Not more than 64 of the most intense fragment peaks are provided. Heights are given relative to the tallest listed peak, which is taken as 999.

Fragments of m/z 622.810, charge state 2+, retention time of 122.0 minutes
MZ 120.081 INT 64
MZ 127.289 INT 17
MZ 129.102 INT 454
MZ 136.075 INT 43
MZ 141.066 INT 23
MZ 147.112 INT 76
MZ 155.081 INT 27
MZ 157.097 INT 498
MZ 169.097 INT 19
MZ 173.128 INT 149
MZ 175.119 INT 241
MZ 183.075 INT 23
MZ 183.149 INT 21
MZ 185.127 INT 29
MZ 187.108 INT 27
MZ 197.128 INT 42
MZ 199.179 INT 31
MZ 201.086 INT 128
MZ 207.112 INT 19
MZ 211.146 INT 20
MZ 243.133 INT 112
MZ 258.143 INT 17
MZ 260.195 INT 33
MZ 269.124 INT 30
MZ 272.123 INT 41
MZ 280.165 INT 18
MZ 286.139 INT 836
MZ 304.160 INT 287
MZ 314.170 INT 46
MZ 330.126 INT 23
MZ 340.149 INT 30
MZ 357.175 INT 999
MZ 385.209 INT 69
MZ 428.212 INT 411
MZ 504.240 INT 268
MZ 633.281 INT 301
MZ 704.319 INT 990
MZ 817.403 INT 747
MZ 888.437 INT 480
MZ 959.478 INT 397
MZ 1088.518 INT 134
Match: [Carbamyl]-LEAAIAEAEER
P(correct): 0.90
Modifications: carbamylation on the N-terminus
Molecular formula: C51H85N15O21
Matched intensity: 90%
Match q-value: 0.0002
From protein: Keratin, type II cytoskeletal 7 (KRT7, P08729)
Location: 332-342
Protein's organism: Homo sapiens
What each peak is:
y1 175.119
y2 304.160
y4 504.240
y5 633.281
y6 704.319
y7 817.403
y8 888.437
y9 959.478
y10 1088.518
b1 157.097
b2 286.139
b3 357.175
b4 428.212
a1 129.102
a2 258.143
internal EA-H2O 183.075
internal AI 185.127
internal EA 201.086
internal EAA 272.123
internal IAE 314.170
internal EAE 330.126
internal EAAI 385.209

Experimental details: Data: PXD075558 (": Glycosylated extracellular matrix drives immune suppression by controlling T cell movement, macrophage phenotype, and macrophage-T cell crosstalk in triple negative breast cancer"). Sample origin: Homo sapiens. The enzyme used for digestion was trypsin. The spectra were recorded on Q Exactive.